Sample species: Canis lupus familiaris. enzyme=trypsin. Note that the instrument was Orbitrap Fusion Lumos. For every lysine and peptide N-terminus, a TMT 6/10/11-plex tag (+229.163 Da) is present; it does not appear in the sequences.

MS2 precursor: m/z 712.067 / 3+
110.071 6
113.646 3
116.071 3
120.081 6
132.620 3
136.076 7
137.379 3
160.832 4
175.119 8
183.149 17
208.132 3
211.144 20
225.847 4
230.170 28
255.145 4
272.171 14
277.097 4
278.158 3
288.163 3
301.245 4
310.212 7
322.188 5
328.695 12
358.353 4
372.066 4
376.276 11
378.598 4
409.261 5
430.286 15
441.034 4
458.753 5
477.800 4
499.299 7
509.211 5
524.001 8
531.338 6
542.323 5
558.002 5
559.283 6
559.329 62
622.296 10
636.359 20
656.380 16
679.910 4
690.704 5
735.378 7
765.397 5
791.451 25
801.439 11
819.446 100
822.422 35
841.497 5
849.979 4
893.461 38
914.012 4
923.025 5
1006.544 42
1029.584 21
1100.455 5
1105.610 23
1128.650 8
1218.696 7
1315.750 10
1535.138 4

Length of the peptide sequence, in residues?
The peptide has 17 residues.

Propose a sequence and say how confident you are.
1) TVEPYPLVIAGEHNIPR	0.99

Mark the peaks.
175.12: y1 | 272.17: y2 | 499.30: y4 | 636.36: y5 | 765.40: y6 | 822.42: y7 | 893.46: y8 | 1006.54: y9 | 1105.61: y10 | 1218.70: y11 | 1315.75: y12 | 430.29: b2 | 559.33: b3 | 656.38: b4 | 819.45: b5 | 1029.58: b7 | 1128.65: b8 | 255.15: y2-NH3 | 801.44: b5-H2O | 531.34: a3 | 791.45: a5 | 183.15: internal-PL-CO | 211.14: internal-PL | 310.21: internal-PLV | 110.07: imm. H | 136.08: imm. Y | 230.17: whole tag

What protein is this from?
Gamma-glutamylaminecyclotransferase (GGACT, A0A8C0MH61), residues 44 to 60.

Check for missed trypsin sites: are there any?
Count: 0.

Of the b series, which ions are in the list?
b2, b3, b4, b5, b7 and b8.